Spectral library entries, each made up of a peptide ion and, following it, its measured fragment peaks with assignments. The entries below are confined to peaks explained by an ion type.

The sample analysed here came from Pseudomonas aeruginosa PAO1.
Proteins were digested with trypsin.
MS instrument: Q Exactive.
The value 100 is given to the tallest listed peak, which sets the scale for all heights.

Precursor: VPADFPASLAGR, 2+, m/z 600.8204
| 169.133 | 10 | a2
| 175.119 | 28 | y1
| 197.128 | 13 | b2
| 284.124 | 48 | PAD internal
| 403.196 | 12 | FPAS internal
| 431.190 | 20 | PADF internal
| 551.281 | 9 | y11^2
| 671.382 | 100 | y7
| 818.451 | 43 | y8
| 933.473 | 27 | y9
| 1004.525 | 19 | y10
| 1005.523 | 22 | y10 iso1
Estimated confidence: 0.99

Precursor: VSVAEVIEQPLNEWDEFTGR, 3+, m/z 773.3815
| 159.092 | 28 | imm. W
| 159.112 | 15 | a2
| 171.113 | 8 | VA internal
| 175.119 | 11 | y1
| 183.149 | 38 | PL-CO internal
| 185.165 | 8 | VI-CO internal
| 187.107 | 22 | b2
| 201.087 | 26 | AE internal
| 211.144 | 16 | PL internal
| 213.160 | 11 | VI internal
| 226.082 | 7 | NE-H2O internal
| 229.118 | 10 | EV internal
| 232.140 | 20 | y2
| 240.097 | 20 | EQ-H2O internal
| 243.133 | 19 | IE internal
| 244.093 | 15 | NE internal
| 258.108 | 18 | EQ internal
| 258.144 | 10 | SVA internal
| 268.165 | 32 | b3-H2O
| 286.176 | 14 | b3
| 300.155 | 45 | VAE internal
| 325.187 | 27 | PLN internal
| 333.188 | 24 | y3
| 342.202 | 12 | EVI internal
| 357.213 | 10 | b4
| 371.191 | 16 | IEQ internal
| 387.187 | 23 | SVAE internal
| 399.223 | 13 | VAEV internal
| 413.238 | 10 | AEVI internal
| 454.229 | 23 | PLNE internal
| 458.262 | 7 | a5
| 468.245 | 57 | b5-H2O
| 480.256 | 42 | y4
| 486.256 | 39 | b5
| 557.329 | 7 | a6
| 567.314 | 22 | b6-H2O
| 585.324 | 31 | b6
| 591.289 | 11 | y5-H2O
| 609.298 | 68 | y5
| 673.803 | 12 | y11-NH3^2
| 680.397 | 8 | b7-H2O
| 682.314 | 17 | y11^2
| 682.817 | 19 | y11^2 iso1
| 698.407 | 14 | b7
| 724.324 | 76 | y6
| 737.339 | 13 | y12-H2O^2
| 827.447 | 9 | b8
| 910.404 | 79 | y7
| 955.508 | 12 | b9
| 1021.435 | 8 | y8-H2O
| 1039.445 | 37 | y8
| 1136.466 | 17 | y9-NH3
| 1153.489 | 100 | y9
| 1266.576 | 17 | y10
| 1346.603 | 15 | y11-NH3
| 1363.628 | 74 | y11
| 1474.664 | 6 | y12-NH3
Estimated confidence: 0.99

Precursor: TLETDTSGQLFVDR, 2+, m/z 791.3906
| 175.119 | 31 | y1
| 187.144 | 100 | a2
| 215.139 | 48 | b2
| 217.081 | 4 | TD internal
| 243.134 | 4 | LE internal
| 273.122 | 4 | y2-NH3
| 290.146 | 11 | y2
| 326.172 | 3 | b3-H2O
| 344.182 | 10 | b3
| 389.215 | 12 | y3
| 536.284 | 18 | y4
| 649.365 | 14 | y5
| 834.443 | 31 | y7
| 921.483 | 31 | y8
| 1022.522 | 27 | y9
| 1137.537 | 24 | y10
| 1238.600 | 40 | y11
| 1349.624 | 10 | y12-H2O
| 1367.642 | 29 | y12
Estimated confidence: 0.99

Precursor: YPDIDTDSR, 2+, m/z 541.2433
| 175.119 | 14 | y1
| 185.092 | 14 | PD-CO internal
| 213.086 | 52 | PD internal
| 233.128 | 13 | a2
| 262.150 | 100 | y2
| 376.152 | 13 | b3
| 459.711 | 18 | y8^2
| 478.226 | 16 | y4
| 593.251 | 49 | y5
| 706.334 | 50 | y6
| 821.363 | 91 | y7
Estimated confidence: 0.99